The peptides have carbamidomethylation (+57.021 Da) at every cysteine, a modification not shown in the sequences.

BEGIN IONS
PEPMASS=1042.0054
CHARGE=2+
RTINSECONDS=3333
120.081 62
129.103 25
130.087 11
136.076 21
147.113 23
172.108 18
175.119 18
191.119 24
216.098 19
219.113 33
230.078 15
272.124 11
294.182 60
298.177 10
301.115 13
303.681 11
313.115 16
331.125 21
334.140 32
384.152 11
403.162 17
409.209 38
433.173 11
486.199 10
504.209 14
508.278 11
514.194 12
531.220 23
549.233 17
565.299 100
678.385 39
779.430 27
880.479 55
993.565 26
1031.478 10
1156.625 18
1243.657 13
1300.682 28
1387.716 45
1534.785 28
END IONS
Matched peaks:
y1 +K: 147.113
y2 +F: 294.182
y3 +D: 409.209
y4 +V: 508.278
y5 +G: 565.299
y6 +I: 678.385
y7 +T: 779.430
y8 +T: 880.479
y9 +I: 993.565
y10 +Y: 1156.625
y11 +S: 1243.657
y12 +G: 1300.682
y13 +S: 1387.716
y14 +F: 1534.785
b2 +FA: 219.113
b3 +D: 334.140
b5 +NT: 549.233
y1-H2O: 129.103
y1-NH3: 130.087
b5-H2O: 531.220
a2: 191.119
int NT: 216.098
int DN: 230.078
int GVD: 272.124
int ADN: 301.115
int DNT-H2O: 313.115
int DNT: 331.125
imm F: 120.081
imm Y: 136.076
Best match: FADNTFSGSYITTIGVDFK
Conf.: 99%
Chemical formula: C96H139N21O31 | Monoisotopic mass: 2081.9946 Da | Matched intensity: 86% | Cleavages seen: 16 of 18 | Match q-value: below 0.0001 | Observed mass: 2081.996 Da | Residues the ladder does not order: F1-A2, N4-T5

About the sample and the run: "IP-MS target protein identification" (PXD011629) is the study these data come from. Sample conditions: material: SDS-PAGE gel band of immunoprecipitate; treatment: immunoprecipitation with monoclonal antibody; extract: antibody pull-down, in-gel digest. Protease: trypsin. The method of fragmentation was HCD.